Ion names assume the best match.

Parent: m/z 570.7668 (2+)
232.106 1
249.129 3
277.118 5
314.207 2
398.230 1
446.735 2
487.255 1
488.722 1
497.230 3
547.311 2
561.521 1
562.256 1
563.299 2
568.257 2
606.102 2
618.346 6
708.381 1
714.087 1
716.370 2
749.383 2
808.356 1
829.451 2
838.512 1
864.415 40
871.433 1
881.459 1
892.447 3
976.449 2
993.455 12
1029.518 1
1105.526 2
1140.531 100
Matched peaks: 547.311 -> y4+ | 618.346 -> y5+ +A | 749.383 -> y6+ +M | 864.415 -> y7+ +D | 993.455 -> y8+ +E | 497.230 -> y8++ | 277.118 -> b2+ +FE | 808.356 -> b6+ | 488.722 -> y8-NH3++ | 562.256 -> p-NH3++ | 1140.531 -> p+
Sequences that fit: {"FEDMAK[+86.0368]ADK": "good"}
Modifications: hydroxyisobutyrylation on K6 | Precursor error: +1.9 ppm | Intensity explained: 83% | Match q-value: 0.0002 | Order taken from the database: A7-K9

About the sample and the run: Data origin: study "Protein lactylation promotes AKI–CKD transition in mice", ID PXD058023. Species: Mus musculus. Sample conditions: material: kidney. Proteins were cut into peptides with trypsin. Measured on timsTOF Pro. The peak lists were processed by MaxQuant, which moves fragments of known charge to their 1+ m/z.